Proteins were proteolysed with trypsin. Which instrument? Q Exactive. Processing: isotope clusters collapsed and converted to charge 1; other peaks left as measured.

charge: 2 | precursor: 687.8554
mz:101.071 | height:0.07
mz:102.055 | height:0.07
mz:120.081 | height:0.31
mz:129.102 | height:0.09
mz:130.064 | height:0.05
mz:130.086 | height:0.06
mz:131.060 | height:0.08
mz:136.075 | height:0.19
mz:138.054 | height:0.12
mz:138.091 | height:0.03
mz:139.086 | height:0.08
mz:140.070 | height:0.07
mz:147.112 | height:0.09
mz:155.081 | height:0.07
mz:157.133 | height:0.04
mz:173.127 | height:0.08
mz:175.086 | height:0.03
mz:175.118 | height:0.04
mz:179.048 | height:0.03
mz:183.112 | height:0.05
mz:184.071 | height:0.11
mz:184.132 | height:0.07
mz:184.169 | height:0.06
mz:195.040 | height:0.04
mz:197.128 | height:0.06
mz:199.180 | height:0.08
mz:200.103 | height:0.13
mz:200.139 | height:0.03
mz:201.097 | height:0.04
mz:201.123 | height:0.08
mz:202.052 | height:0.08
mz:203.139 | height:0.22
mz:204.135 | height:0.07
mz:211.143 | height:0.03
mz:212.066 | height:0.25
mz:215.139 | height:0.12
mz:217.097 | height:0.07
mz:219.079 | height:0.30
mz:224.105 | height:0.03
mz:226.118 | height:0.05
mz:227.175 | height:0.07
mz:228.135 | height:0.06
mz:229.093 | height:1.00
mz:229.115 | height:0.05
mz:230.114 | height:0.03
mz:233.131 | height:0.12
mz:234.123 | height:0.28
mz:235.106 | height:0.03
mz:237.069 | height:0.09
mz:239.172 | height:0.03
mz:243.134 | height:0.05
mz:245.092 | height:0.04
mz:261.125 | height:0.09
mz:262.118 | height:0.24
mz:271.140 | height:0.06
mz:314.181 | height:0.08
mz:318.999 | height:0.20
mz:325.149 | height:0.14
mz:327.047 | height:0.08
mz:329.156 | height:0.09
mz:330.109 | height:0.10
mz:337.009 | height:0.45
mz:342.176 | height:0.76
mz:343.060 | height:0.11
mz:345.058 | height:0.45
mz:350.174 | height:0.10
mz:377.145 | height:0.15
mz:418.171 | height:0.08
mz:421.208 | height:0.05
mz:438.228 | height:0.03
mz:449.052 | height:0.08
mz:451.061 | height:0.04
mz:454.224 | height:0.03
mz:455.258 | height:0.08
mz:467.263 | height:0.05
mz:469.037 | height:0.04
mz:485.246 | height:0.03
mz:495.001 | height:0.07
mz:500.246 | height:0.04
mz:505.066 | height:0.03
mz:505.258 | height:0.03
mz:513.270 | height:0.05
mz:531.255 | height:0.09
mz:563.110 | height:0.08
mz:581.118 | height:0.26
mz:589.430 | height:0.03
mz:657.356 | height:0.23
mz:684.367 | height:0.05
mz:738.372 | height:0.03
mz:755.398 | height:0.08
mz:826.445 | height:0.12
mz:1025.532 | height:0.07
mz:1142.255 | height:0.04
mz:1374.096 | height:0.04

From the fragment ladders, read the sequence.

With m/z 687.8554 and charge 2+, the precursor has a neutral mass of 1373.696 Da.

y fragments, read from the C-terminus, starting with one water and one proton (19.018):
y2 203.139: +184.121 = maybe A + L/I; order not shown
y3 350.174: +147.035 = M(+15.99)
y4 421.208: +71.034 = A
Interval from the last y ion to the full peptide (MH+): 953.50 = an unread stretch

The b series is read from the N-terminus and starts from a proton (1.007):
b2 229.093: +228.086 = maybe M + P, or N + N; order not shown
b3 342.176: +113.083 = L/I
b4 455.258: +113.082 = L/I
b6 684.367: +229.109 = maybe Q + T; order not shown
b7 755.398: +71.031 = A
b8 826.445: +71.047 = A
b10 1025.532: +199.087 = maybe A + Q; order not shown
The last b ion falls 331.16 short of MH+ minus water, which corresponds to an unread stretch

The complement of y 421.208 lies 128.06 from b 826.445: Q

These steps get as far as [228.086]LL[229.109]AAQAM[Oxidation][184.121], leaving the gaps open. L stands for leucine or isoleucine, which have the same mass.

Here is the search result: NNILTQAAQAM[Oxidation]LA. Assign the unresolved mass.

- NN: calculated 228.086, observed 228.086
- TQ: calculated 229.106, observed 229.109
- LA: calculated 184.121, observed 184.121
Whole peptide: calculated 1373.697 Da, measured 1373.696.

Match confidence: near certain
What each peak is: b2 (229.093); b3 (342.176); b2-NH3 (212.066); y2 (203.139); b3-NH3 (325.149); b8 (826.445); y3 (350.174); b7 (755.398); b4 (455.258); a3 (314.181); int. AQAM[Oxidation] (418.171); b10 (1025.532); imm. Q (101.071); int. QAA (271.140); b6 (684.367); y4 (421.208); a2 (201.097); b4-NH3 (438.228); b7-NH3 (738.372)